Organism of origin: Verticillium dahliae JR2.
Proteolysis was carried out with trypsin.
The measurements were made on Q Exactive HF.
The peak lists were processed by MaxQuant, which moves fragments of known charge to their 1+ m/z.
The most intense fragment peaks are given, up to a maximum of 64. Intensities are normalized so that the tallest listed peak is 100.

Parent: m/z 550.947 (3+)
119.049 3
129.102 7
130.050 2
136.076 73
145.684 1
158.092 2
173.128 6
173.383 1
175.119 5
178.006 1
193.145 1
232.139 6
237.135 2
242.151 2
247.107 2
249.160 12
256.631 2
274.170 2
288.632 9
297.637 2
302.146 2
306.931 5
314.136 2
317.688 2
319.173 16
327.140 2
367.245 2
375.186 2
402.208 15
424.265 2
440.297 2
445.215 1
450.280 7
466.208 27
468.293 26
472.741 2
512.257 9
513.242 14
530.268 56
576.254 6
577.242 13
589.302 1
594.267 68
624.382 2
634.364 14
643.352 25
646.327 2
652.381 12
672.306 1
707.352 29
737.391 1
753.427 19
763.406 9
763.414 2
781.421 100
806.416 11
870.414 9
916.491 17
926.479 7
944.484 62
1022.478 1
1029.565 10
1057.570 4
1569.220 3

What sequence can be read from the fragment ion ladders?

The neutral mass of the precursor (m/z 550.947, 3+) is 1649.819 Da.

y-ion ladder, read starting at the C-terminus, from H2O plus a proton (19.018):
y1 175.119: +156.101 = R
y2 232.139: +57.020 = G
y3 319.173: +87.034 = S
y4 466.208: +147.035 = M(+15.99)
y5 594.267: +128.059 = Q
y6 707.352: +113.085 = L/I
y7 870.414: +163.062 = Y
Last y ion to MH+: 780.41 = an open gap

b ions read from the N-terminal end; the starting point is a proton (1.007):
b? 367.245: +366.238 = an open gap
b? 468.293: +101.048 = T
b? 652.381: +184.088 = a gap (could be P + S, in either order)
b? 781.421: +129.040 = E
b? 944.484: +163.063 = Y
b? 1057.570: +113.086 = L/I

Reading, N- to C-terminus: {366.238}T{184.088}EYLQM(ox)SGR (unresolved stretches are given as masses). Any L could be I.

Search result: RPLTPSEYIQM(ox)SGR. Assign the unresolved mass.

The gap of 366.238 is RPL, calculated 366.238.
The gap of 184.088 is PS, calculated 184.085.
Total: 1649.820 Da calculated, 1649.819 Da from the precursor.

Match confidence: confident
Ion assignments: imm(Y) 136.076, y1-NH3 158.092, y1 175.119, y2 232.139, b2-NH3 237.135, internal IQ 242.151, b5-H2O(2+) 274.170, y5-H2O(2+) 288.632, y5(2+) 297.637, y3-NH3 302.146, internal PSE 314.136, b6-H2O(2+) 317.688, y3 319.173, b3 367.245, y4-CH4SO 402.208, a4 440.297, b4-H2O 450.280, y4 466.208, b4 468.293, b8(2+) 472.741, y5-CH4SO 530.268, y5-H2O 576.254, y5-NH3 577.242, y5 594.267, a6 624.382, b6-H2O 634.364, y6-CH4SO 643.352, b6 652.381, y6 707.352, a7 753.427, b7-H2O 763.406, b7 781.421, y7-CH4SO 806.416, y7 870.414, a8 916.491, b8-H2O 926.479, b8 944.484, b9 1057.570